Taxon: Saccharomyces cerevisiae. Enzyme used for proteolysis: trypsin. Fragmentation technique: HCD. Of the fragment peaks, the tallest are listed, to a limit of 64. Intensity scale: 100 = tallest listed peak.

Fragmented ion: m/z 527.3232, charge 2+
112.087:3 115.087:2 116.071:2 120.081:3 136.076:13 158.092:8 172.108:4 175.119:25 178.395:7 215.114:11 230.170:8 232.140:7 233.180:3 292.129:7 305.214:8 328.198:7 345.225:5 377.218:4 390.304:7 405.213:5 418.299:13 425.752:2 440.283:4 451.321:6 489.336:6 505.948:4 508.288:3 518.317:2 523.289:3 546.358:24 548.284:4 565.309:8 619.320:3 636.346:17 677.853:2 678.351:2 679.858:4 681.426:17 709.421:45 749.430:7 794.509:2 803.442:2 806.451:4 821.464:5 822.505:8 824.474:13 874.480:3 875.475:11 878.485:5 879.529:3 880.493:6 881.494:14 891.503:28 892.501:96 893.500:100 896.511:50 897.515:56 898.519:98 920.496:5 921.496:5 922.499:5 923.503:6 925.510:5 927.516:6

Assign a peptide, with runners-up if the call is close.
[TMTpro]-LAGYIGR (near certain, 99%)

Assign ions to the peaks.
y(1) +R	175.12
y(2) +G	232.14
y(3) +I	345.23
y(4) +Y	508.29
y(5) +G	565.31
y(6) +A	636.35
b(1) +[TMTpro]-L	418.30
b(2) +A	489.34
b(3) +G	546.36
b(4) +Y	709.42
b(5) +I	822.51
b(6) +G	879.53
y(1)-NH3	158.09
y(2)-NH3	215.11
y(3)-NH3	328.20
y(5)-NH3	548.28
y(6)-NH3	619.32
a(1)	390.30
a(4)	681.43
a(5)	794.51
precursor-H2O++	518.32
AGY internal	292.13
AGYI internal	405.21
imm. R-NH3	112.09
imm. Y	136.08
tag ion	305.21

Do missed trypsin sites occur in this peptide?
No missed cleavages.

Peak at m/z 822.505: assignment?
The ion b(5) gives the peak at m/z 822.505; it corresponds to the first 5 residues (LAGYI), charge 1+.

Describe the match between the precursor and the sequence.
The theoretical value, m/z 527.3224, yields a relative error of +1.4 ppm.